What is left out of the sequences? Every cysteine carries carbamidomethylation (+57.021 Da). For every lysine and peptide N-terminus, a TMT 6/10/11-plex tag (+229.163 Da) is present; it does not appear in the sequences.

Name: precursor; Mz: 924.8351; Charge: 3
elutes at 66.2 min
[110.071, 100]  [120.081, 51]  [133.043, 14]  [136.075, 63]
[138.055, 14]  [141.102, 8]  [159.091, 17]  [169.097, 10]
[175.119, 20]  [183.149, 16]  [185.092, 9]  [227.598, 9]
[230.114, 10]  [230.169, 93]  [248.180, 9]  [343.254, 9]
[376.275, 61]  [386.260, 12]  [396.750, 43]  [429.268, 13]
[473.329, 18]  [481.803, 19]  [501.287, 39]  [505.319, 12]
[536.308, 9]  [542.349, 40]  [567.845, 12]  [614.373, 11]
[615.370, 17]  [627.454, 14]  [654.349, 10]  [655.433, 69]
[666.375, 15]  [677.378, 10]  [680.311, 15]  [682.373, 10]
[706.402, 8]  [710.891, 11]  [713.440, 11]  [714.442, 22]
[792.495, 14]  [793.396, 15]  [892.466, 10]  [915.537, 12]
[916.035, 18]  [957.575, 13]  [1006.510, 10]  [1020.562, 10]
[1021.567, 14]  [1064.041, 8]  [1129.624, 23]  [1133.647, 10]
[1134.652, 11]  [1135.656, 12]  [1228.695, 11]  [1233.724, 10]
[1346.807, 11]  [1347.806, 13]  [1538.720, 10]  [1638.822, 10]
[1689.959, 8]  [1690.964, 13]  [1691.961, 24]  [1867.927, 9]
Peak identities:
175.119  y1 +R
627.454  y5
957.575  y8 +NTD
1129.624  y10 +GD
1228.695  y11 +V
1638.822  y14 +SCY
1867.927  y17 +GAT
429.268  b3 +AAG
542.349  b4 +I
655.433  b5 +I
792.495  b6 +H
396.750  b6²⁺
481.803  b8²⁺ +LG
567.845  b10²⁺ +AT
682.373  b12-H2O²⁺
230.114  internal GAT
110.071  imm(H)
133.043  imm(C(cam))
136.075  imm(Y)
230.169  cleaved tag
Suggested sequence: AAGIIHLGATSCYVGDNTDLIILR (high, 99%)
PTMs: only the fixed ones
Calculated mass: 2771.4843 Da
Precursor mass error: -0.3 ppm
Share of listed intensity explained: 48%
Bond coverage: 12 of 23
Protein match: Adenylosuccinate lyase (Adsl, P54822)
Position in protein: 102-125
Residues whose order the peaks leave open: A1-G3, A9-T10, S11-Y13, G15-D16, N17-D19

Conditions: The origin of the sample is Mus musculus. Recorded for this sample: strain: C57BL/6N; sex: male and female mixed in TMT set. The digest was prepared with trypsin. Spectra from Orbitrap Exploris 240, fragmentation method HCD.